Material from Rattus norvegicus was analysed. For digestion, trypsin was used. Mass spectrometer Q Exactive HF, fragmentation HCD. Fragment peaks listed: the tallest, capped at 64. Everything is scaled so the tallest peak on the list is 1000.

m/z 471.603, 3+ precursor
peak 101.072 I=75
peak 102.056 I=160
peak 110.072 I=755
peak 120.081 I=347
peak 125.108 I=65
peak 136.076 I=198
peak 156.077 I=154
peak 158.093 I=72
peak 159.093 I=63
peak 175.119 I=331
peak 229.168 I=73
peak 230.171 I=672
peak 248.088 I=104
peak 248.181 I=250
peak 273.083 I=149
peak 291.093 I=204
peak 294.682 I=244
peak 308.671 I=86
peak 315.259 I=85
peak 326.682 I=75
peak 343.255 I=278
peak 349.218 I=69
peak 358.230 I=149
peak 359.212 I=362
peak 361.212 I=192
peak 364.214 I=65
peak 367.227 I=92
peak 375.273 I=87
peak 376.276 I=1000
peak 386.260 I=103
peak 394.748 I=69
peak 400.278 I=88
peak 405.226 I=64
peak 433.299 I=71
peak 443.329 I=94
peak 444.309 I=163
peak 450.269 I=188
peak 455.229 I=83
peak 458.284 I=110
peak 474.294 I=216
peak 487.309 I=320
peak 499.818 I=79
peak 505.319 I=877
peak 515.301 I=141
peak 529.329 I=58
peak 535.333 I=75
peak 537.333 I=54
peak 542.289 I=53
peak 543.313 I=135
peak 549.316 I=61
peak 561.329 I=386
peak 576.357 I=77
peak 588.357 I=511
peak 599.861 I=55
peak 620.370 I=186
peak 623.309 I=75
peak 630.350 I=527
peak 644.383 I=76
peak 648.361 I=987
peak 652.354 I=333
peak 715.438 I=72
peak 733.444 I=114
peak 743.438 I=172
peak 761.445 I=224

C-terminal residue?
It is lysine (K).

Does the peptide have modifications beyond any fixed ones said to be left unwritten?
Yes: a TMT 6/10/11-plex tag on the N-terminus, oxidation on M6 and a TMT 6/10/11-plex tag on K8.

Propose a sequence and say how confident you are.
[TMT6plex]-MLSSIM[Oxidation]EK[TMT6plex]
Confidence: 99%
Could also be: -

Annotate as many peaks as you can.
- 102.06: imm E
- 230.17: tag ion
- 294.68: y3-CH4SO²⁺
- 326.68: y3²⁺
- 361.21: b1
- 376.28: y1
- 450.27: precursor-CH4SO³⁺
- 474.29: b2
- 487.31: y2-H2O
- 505.32: y2
- 543.31: b3-H2O
- 561.33: b3
- 588.36: y3-CH4SO
- 620.37: a4
- 630.35: b4-H2O
- 648.36: b4
- 652.35: y3
- 733.44: a5
- 743.44: b5-H2O
- 761.45: b5

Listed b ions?
b1, b2, b3, b4 and b5.

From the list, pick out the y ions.
y1, y2 and y3.

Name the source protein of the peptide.
Adenylate kinase isoenzyme 1 (Ak1, P39069), residues 56 to 63 (not unique: other genes encoding it, 1).

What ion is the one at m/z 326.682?
The peak at m/z 326.682 belongs to y3²⁺, i.e. the last 3 residues (MEK), charge 2+.